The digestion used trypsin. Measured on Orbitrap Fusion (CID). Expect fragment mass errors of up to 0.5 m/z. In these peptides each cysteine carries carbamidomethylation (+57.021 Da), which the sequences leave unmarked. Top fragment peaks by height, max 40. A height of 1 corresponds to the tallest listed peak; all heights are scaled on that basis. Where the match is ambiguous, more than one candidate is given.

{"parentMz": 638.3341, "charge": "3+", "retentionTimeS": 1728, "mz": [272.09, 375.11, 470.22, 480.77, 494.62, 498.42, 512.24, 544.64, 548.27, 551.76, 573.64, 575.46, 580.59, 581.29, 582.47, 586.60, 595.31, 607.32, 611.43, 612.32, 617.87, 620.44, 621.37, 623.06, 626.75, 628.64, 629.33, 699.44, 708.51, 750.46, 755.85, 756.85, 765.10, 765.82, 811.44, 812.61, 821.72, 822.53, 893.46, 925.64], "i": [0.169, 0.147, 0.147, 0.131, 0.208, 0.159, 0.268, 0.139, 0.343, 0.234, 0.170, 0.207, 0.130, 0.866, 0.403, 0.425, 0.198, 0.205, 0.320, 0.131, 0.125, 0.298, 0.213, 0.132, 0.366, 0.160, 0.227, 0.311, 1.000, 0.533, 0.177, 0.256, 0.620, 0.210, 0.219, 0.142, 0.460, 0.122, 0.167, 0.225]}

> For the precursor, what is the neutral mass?
From (m/z − 1.00728) × 3 we get 1911.980 Da.

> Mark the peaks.
375.11 is y4 | 512.24 is y5 | 611.43 is y6 | 811.44 is y8 | 925.64 is y9 | 708.51 is y13^2 | 765.10 is y14^2 | 821.72 is y15^2 | 548.27 is y15^3 | 581.29 is y16^3 | 272.09 is b3 | 498.42 is b5 | 750.46 is b7 | 551.76 is b10^2 | 595.31 is b11^2 | 586.60 is b11-18^2 | 612.32 is y6 13C | 812.61 is y8 13C

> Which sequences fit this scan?
GDVILHDTHNSLVHGNGK (high)

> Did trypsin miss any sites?
Missed sites: 0.

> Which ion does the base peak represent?
It is y13^2 at m/z 708.51: the last 13 residues (HDTHNSLVHGNGK), charge 2+.